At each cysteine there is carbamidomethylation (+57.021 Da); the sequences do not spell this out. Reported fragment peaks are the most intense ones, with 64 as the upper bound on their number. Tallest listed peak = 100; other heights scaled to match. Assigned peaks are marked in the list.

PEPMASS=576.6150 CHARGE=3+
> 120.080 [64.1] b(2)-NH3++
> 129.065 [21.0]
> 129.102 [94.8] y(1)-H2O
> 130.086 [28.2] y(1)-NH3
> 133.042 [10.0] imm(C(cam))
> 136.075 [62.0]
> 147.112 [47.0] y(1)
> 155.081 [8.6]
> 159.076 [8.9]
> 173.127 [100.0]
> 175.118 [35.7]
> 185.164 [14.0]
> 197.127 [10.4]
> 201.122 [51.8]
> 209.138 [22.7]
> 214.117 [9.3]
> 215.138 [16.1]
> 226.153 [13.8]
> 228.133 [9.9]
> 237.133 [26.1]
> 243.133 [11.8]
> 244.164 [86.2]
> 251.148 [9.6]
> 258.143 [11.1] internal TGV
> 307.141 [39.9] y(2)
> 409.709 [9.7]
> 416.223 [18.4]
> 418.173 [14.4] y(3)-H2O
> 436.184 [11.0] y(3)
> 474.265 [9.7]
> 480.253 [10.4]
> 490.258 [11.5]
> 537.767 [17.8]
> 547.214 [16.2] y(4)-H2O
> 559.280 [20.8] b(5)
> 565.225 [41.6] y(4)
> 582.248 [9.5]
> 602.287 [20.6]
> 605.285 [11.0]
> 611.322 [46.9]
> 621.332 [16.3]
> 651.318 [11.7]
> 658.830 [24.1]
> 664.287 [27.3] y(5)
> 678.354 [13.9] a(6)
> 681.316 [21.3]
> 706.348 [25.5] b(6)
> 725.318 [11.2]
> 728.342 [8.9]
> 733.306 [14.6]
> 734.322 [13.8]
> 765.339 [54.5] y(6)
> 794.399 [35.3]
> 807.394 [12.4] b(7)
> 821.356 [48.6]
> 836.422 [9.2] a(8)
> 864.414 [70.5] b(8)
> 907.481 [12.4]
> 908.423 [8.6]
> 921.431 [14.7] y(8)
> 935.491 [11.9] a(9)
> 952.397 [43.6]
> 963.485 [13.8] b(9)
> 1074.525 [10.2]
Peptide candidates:
#1 VRDTSFTGVTVEECK [confident, 99%]
Monoisotopic mass: 1726.8196 Da
Precursor error: +2.1 ppm
Bond coverage: 10 of 14
Measured neutral mass: 1726.823 Da
Another precursor seems to contribute: SLMSEDVTDR (2+), giving y(1) 175.118, b(2) 201.122, y(4) 490.258, y(5) 605.285, y(6) 734.322, y(7) 821.356, y(8) 952.397

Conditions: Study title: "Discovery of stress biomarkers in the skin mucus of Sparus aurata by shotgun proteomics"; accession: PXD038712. The specimen is from Sparus aurata. Sample details: material: skin mucus; treatment: hypoxia. Protease used: trypsin. Acquired on Q Exactive.